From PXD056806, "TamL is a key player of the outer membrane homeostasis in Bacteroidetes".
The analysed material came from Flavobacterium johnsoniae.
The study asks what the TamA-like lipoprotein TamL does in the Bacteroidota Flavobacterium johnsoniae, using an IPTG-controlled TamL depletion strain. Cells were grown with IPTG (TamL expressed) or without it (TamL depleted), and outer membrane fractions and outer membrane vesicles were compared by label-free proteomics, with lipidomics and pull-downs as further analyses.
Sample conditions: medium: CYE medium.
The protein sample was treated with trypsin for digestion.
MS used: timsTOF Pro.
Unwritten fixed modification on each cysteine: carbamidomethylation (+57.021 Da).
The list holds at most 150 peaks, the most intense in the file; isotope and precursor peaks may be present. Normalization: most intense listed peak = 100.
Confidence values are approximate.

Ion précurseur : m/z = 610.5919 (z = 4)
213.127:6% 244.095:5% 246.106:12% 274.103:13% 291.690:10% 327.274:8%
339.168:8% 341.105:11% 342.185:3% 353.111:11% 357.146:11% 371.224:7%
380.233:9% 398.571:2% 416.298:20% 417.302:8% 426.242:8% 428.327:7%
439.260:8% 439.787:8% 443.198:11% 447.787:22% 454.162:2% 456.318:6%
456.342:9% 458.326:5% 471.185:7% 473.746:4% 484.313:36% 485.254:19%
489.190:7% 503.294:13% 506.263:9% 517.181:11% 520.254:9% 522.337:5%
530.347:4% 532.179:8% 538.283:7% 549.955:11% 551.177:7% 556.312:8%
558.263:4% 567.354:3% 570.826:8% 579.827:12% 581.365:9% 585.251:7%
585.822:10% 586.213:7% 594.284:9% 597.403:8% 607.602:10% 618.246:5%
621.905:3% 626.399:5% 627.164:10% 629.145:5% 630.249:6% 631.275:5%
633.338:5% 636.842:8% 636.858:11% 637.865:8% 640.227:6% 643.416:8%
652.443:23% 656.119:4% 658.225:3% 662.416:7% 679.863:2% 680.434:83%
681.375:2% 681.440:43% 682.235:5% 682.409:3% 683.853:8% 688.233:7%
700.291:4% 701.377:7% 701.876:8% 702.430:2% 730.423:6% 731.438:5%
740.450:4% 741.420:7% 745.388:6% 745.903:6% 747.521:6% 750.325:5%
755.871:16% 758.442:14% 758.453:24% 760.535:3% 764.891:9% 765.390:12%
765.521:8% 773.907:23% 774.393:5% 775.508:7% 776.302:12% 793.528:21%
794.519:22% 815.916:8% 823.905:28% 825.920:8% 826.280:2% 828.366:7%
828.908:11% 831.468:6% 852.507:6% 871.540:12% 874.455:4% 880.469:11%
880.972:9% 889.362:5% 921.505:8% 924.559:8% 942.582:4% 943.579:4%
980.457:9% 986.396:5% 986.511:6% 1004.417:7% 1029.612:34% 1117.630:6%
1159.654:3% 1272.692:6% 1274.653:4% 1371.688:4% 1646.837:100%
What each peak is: [(244.095, "int EN"), (274.103, "int GSE"), (371.224, "b3"), (416.298, "y3"), (417.302, "y3+i"), (447.787, "b8^2"), (456.318, "a4"), (484.313, "b4"), (530.347, "y4"), (570.826, "y10-18^2"), (579.827, "y10^2"), (581.365, "b5"), (626.399, "y5-17"), (636.842, "y11^2"), (643.416, "y5"), (652.443, "a6"), (662.416, "b6-18"), (680.434, "b6"), (681.440, "b6+i"), (701.377, "y12^2"), (701.876, "y12^2+i"), (740.450, "y6-18"), (741.420, "y6-17"), (758.453, "y6"), (764.891, "y14-17^2"), (765.390, "y14-17^2+i"), (765.521, "a7"), (775.508, "b7-18"), (793.528, "b7"), (823.905, "y15^2"), (871.540, "y7"), (880.469, "y16^2"), (880.972, "y16^2+i"), (924.559, "y8-18"), (942.582, "y8"), (943.579, "y8+i"), (1029.612, "y9"), (1272.692, "y11"), (1646.837, "y15")]
Leading candidate: KIELPVITGSENESAIDINKLR
Confidence in the match: 0.99
PTMs: none; Chemical formula: C106H183N29O36; Calculated mass: 2438.3381 Da; Error: +0.2 ppm; Cleavages seen: 16 of 21; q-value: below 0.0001; Order not shown by the fragments: K1-E3, G9-S10, K20-R22